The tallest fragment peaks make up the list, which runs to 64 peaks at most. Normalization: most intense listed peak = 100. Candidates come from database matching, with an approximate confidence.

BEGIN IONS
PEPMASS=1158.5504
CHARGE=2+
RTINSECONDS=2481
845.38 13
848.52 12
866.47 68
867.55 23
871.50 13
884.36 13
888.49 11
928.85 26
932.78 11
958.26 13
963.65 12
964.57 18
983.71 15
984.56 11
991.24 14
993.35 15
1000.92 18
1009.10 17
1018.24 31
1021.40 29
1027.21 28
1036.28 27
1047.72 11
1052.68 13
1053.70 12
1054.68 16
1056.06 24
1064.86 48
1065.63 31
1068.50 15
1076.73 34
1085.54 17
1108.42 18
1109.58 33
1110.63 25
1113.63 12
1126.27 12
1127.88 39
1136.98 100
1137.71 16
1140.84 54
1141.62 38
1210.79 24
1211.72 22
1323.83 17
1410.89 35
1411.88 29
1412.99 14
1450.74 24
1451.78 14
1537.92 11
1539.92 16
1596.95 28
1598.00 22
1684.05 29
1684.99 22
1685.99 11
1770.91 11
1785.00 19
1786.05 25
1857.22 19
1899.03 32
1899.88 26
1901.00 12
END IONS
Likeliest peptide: TSSGQATSGESLTGADRYETAVK
Probability correct: 0.99
Calculated mass: 2315.0877 Da
Bond coverage: 16 of 22
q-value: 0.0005
Source protein: Cell surface protein cwp84 (cwp84, Q183M1)
Organism: Clostridioides difficile
Order taken from the database: G4-Q5, A15-D16, R17-E19, T20-A21, V22-K23
Peak assignments: 866.47 = y7, 1052.68 = y9, 1109.58 = y10, 1210.79 = y11, 1323.83 = y12, 1410.89 = y13, 1539.92 = y14, 1596.95 = y15, 1684.05 = y16, 1785.00 = y17, 928.85 = y18++, 1021.40 = y20++, 1064.86 = y21++, 1108.42 = y22++, 1450.74 = b16, 1899.03 = b19, 1036.28 = b21++, 963.65 = y8-H2O, 964.57 = y8-NH3, 888.49 = b10-H2O, 867.55 = y7 iso1, 1110.63 = y10 iso1, 1211.72 = y11 iso1, 1411.88 = y13 iso1, 1451.78 = b16 iso1, 1598.00 = y15 iso1, 1684.99 = y16 iso1, 1786.05 = y17 iso1, 1899.88 = b19 iso1

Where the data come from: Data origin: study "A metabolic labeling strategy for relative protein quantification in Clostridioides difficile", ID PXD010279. Sample organism: Clostridioides difficile 630. The protease here was trypsin. Fragment spectra were generated by CID and measured on LTQ Orbitrap Velos. Fragment m/z values are accurate only to about 0.5.